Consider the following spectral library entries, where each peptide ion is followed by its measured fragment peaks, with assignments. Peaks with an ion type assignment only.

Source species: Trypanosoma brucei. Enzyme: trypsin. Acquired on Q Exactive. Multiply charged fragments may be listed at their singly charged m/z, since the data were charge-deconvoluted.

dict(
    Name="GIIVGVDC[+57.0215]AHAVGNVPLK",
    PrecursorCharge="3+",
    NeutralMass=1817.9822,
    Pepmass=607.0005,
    mz=[110.07, 129.10, 130.09, 143.12, 147.11, 171.11, 260.20, 284.20, 357.25, 583.32, 627.38, 690.36, 726.45, 797.49, 824.95, 934.55, 1005.59, 1280.65, 1436.73, 1535.80],
    I=[17, 22, 10, 45, 26, 30, 6, 41, 60, 8, 16, 7, 13, 11, 6, 28, 6, 19, 100, 55],
    ann=["immonium H", "y_1-H2O", "y_1-NH3", "a_2", "y_1", "b_2", "y_2", "b_3", "y_3", "y_11++", "y_6", "y_13++", "y_7", "y_8", "y_16++", "y_9", "y_10", "y_12", "y_14", "y_15"]
)
Confidence in the match: 0.99

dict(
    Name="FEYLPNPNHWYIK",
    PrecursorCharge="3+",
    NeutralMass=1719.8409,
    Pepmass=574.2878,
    mz=[102.06, 110.07, 120.08, 129.10, 130.09, 136.08, 147.11, 159.09, 184.11, 212.10, 249.12, 249.16, 260.20, 265.12, 277.12, 277.15, 293.11, 423.26, 440.18, 527.76, 535.24, 560.26, 609.34, 641.35, 698.31, 746.40, 940.47, 957.50, 1071.54, 1151.57, 1168.59],
    I=[6, 4, 100, 15, 8, 36, 10, 6, 6, 25, 40, 16, 3, 8, 31, 3, 6, 2, 5, 2, 3, 2, 5, 3, 4, 5, 3, 50, 10, 4, 46],
    ann=["immonium E", "immonium H", "immonium F", "y_1-H2O", "y_1-NH3", "immonium Y", "y_1", "immonium W", "internal PN-CO", "internal PN", "a_2", "internal YL-CO", "y_2", "internal EY-CO", "b_2", "internal YL", "internal EY", "y_3", "b_3", "y_8-NH3++", "internal PNHW", "internal PNPNH", "y_4", "y_10++", "internal PNHWY", "y_5", "y_7-NH3", "y_7", "y_8", "y_9-NH3", "y_9"]
)
Confidence in the match: 0.99

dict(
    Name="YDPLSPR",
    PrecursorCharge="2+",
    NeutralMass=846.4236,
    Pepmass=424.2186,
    mz=[136.08, 158.09, 175.12, 251.10, 279.10, 359.20, 472.29, 569.34],
    I=[33, 3, 17, 12, 5, 18, 18, 100],
    ann=["immonium Y", "y_1-NH3", "y_1", "a_2", "b_2", "y_3", "y_4", "y_5"]
)
Confidence in the match: 0.98

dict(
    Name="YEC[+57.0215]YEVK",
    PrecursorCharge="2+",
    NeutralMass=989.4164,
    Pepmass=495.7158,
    mz=[102.06, 129.10, 130.09, 133.04, 136.08, 147.11, 228.17, 246.18, 265.12, 272.07, 290.08, 293.11, 296.11, 324.10, 357.21, 375.22, 425.15, 435.13, 453.14, 538.29, 552.21, 582.19, 681.29, 698.32, 809.35, 827.36],
    I=[5, 10, 7, 4, 100, 11, 1, 12, 31, 2, 3, 16, 8, 8, 5, 4, 1, 7, 25, 7, 2, 4, 2, 28, 6, 18],
    ann=["immonium E", "y_1-H2O", "y_1-NH3", "immonium C(cam)", "immonium Y", "y_1", "y_2-H2O", "y_2", "a_2", "internal EC[+57.0215]-H2O", "internal EC[+57.0215]", "b_2", "internal C[+57.0215]Y-CO", "internal C[+57.0215]Y", "y_3-H2O", "y_3", "a_3", "b_3-H2O", "b_3", "y_4", "internal C[+57.0215]YEV", "internal EC[+57.0215]YE", "y_5-NH3", "y_5", "y_6-H2O", "y_6"]
)
Confidence in the match: 0.99

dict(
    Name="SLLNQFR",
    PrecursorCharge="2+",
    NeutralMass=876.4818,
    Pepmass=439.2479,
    mz=[101.07, 112.09, 120.08, 158.09, 173.13, 175.12, 183.11, 201.12, 228.13, 243.11, 305.16, 322.19, 356.19, 432.24, 433.22, 450.25, 503.26, 547.26, 564.29, 660.35, 677.37],
    I=[3, 4, 35, 6, 100, 26, 2, 27, 3, 2, 3, 6, 2, 2, 2, 8, 4, 7, 51, 4, 91],
    ann=["immonium Q", "immonium R-NH3", "immonium F", "y_1-NH3", "a_2", "y_1", "b_2-H2O", "b_2", "internal LN", "internal NQ", "y_2-NH3", "y_2", "internal LNQ", "y_3-H2O", "y_3-NH3", "y_3", "internal LNQF", "y_4-NH3", "y_4", "y_5-NH3", "y_5"]
)
Confidence in the match: 0.99